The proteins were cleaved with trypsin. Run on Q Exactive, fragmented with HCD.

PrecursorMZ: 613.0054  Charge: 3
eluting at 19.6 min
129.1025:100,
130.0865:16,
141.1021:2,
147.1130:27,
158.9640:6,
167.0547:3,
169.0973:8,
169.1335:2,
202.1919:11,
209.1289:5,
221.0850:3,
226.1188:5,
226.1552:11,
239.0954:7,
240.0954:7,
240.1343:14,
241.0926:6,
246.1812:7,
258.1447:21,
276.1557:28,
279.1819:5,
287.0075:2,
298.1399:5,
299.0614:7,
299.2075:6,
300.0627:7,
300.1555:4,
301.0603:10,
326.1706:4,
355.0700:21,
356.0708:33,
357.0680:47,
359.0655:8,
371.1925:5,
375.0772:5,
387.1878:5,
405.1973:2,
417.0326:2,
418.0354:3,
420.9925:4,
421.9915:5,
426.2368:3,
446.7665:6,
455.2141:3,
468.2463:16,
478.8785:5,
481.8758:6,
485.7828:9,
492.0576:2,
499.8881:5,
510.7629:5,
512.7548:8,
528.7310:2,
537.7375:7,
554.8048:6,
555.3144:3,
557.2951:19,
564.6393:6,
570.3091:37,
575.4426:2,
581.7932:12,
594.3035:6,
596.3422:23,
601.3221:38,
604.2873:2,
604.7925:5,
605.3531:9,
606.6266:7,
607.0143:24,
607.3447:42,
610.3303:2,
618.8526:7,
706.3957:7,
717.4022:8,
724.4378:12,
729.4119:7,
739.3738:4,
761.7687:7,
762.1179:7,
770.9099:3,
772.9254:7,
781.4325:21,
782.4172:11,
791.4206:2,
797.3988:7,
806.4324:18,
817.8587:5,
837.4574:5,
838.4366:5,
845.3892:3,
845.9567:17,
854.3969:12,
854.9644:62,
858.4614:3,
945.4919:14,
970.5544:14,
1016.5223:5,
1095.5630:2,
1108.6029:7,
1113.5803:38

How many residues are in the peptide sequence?
16 residues.

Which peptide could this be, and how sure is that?
KPAEK[Acetyl]KPASEKPVEEK
Confidence: strong, 85%
Runners-up: other [very weak, 15%]

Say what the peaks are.
147.1130 y1 | 276.1557 y2 | 405.1973 y3 | 601.3221 y5 | 729.4119 y6 | 858.4614 y7 | 945.4919 y8 | 1016.5223 y9 | 1113.5803 y10 | 557.2951 y10²⁺ | 706.3957 y12²⁺ | 770.9099 y13²⁺ | 806.4324 y14²⁺ | 854.9644 y15²⁺ | 570.3091 y15³⁺ | 226.1552 b2 | 426.2368 b4 | 596.3422 b5 | 724.4378 b6 | 446.7665 b8²⁺ | 1108.6029 b10 | 554.8048 b10²⁺ | 618.8526 b11²⁺ | 781.4325 b14²⁺ | 845.9567 b15²⁺ | 129.1025 y1-H2O | 130.0865 y1-NH3 | 258.1447 y2-H2O | 387.1878 y3-H2O | 1095.5630 y10-H2O | 209.1289 b2-NH3 | 279.1819 b3-H2O | 772.9254 b14-NH3²⁺ | 141.1021 int. PA-CO | 169.0973 int. PA | 298.1399 int. PAE | 299.2075 int. K[Acetyl]K | 300.1555 int. EK[Acetyl] | 326.1706 int. PVE | 371.1925 int. AEK[Acetyl] | 455.2141 int. PVEE | 468.2463 int. PAEK[Acetyl]